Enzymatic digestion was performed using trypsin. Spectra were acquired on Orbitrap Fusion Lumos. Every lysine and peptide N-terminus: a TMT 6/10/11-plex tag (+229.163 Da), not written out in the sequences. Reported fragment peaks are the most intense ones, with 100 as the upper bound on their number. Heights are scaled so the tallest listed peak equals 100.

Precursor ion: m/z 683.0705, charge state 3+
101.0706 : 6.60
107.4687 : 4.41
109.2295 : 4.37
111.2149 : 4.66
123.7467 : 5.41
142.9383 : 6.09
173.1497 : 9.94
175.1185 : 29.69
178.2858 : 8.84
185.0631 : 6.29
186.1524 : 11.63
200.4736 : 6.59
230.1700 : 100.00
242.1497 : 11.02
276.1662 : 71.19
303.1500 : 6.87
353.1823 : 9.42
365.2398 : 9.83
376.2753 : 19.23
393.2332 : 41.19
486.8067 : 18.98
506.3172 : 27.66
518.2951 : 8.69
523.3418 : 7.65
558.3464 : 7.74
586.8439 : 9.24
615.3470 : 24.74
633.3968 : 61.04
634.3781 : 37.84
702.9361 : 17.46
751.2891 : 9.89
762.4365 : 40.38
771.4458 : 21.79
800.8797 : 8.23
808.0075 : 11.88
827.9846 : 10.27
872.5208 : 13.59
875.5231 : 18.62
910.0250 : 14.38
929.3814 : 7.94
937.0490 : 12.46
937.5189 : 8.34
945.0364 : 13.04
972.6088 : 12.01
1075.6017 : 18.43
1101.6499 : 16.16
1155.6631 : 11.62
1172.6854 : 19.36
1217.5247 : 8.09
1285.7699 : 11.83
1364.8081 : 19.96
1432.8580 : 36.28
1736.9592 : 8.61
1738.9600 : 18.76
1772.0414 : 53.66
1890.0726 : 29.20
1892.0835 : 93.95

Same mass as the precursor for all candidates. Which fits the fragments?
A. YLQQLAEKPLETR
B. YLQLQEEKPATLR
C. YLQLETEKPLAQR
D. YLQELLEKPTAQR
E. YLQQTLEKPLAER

Answer: A

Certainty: 99%
Annotated peaks:
* 101.0706 = immonium Q
* 175.1185 = y1
* 230.1700 = whole tag
* 242.1497 = internal LQ
* 276.1662 = y2
* 365.2398 = a1
* 393.2332 = b1
* 486.8067 = y6++
* 506.3172 = b2
* 518.2951 = y4
* 558.3464 = internal AEK
* 586.8439 = y8++
* 615.3470 = y5
* 634.3781 = b3
* 762.4365 = b4
* 771.4458 = y11++
* 827.9846 = y12++
* 875.5231 = b5
* 937.0490 = b12++
* 972.6088 = y6
* 1075.6017 = b7
* 1101.6499 = y7
* 1155.6631 = y8-NH3
* 1172.6854 = y8
* 1285.7699 = y9
* 1432.8580 = b8
* 1772.0414 = b11